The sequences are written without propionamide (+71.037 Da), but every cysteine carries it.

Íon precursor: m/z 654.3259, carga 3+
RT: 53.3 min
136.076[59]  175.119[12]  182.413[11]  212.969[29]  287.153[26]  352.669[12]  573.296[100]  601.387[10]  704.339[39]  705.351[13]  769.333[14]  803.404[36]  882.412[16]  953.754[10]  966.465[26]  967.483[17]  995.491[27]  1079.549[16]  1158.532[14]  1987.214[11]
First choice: VEHTQCILYVMPETAR, highly likely
Formula: C85H137N23O26S2
Calculated mass: 1959.9547 Da
Precursor error: +0.6 ppm
Cleavages seen: 7 of 15
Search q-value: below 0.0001
Observed mass: 1959.956 Da
Order taken from the database: V1-C6, P12-A15
Annotation:
136.076  imm(Y)
175.119  y1
287.153  y5(2+)
352.669  y6(2+)
573.296  y5
704.339  y6
769.333  b6
803.404  y7
882.412  b7
966.465  y8
995.491  b8
1079.549  y9

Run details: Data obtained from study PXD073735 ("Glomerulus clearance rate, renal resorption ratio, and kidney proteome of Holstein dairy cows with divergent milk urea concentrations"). Organism of origin: Bos taurus. Sample details: strain: German Holstein; material: kidney cortex and medulla; medium: total mixed ration, 15% crude protein. Enzymatic digestion was performed using trypsin. Analysis was carried out on Q Exactive HF.